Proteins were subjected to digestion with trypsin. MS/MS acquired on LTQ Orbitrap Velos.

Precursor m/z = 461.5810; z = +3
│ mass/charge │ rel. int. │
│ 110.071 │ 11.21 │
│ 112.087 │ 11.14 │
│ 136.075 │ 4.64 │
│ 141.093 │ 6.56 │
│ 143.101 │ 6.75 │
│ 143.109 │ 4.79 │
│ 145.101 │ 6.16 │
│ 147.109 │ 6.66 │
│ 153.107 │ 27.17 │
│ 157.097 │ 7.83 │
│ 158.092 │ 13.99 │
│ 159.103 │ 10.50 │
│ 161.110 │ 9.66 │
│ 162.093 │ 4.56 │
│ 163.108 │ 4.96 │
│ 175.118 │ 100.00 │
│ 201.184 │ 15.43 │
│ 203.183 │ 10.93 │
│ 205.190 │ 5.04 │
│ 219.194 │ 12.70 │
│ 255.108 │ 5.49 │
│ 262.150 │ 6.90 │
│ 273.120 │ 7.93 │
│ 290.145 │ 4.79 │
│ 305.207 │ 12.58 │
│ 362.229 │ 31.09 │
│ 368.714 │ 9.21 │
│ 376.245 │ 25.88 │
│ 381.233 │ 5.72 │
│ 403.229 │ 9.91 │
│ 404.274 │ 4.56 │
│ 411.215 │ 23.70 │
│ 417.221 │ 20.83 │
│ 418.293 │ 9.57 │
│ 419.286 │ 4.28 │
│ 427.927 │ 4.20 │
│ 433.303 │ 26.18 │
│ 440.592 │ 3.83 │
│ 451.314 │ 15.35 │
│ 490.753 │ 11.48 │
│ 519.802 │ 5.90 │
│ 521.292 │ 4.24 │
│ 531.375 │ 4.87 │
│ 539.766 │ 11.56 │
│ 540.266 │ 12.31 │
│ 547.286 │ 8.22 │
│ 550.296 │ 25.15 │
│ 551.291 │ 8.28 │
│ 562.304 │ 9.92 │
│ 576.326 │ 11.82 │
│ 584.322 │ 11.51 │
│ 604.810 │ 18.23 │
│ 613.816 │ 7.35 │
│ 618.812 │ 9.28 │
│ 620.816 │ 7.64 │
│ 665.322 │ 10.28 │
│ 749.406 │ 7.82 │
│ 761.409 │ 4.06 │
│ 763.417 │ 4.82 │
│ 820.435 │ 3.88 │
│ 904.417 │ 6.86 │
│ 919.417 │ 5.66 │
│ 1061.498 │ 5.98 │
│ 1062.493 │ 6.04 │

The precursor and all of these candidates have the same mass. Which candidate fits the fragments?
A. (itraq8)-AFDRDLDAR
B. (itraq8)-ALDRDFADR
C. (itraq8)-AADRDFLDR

(itraq8)-AADRDFLDR, choice C. Tally of matched b and y ions: 3 for A, 4 for B and 11 for C.

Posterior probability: 0.99
Annotated peaks: imm(R-NH3) (112.087) | y_1-NH3+ (158.092) | y_1+ (175.118) | y_2-NH3+ (273.120) | y_2+ (290.145) | b_1+ (376.245) | y_3+ (403.229) | y_6++ (411.215) | b_5++ (417.221) | a_2+ (419.286) | b_6++ (490.753) | y_4+ (550.296) | b_3+ (562.304) | b_8++ (604.810) | y_5+ (665.322) | y_7-NH3+ (919.417)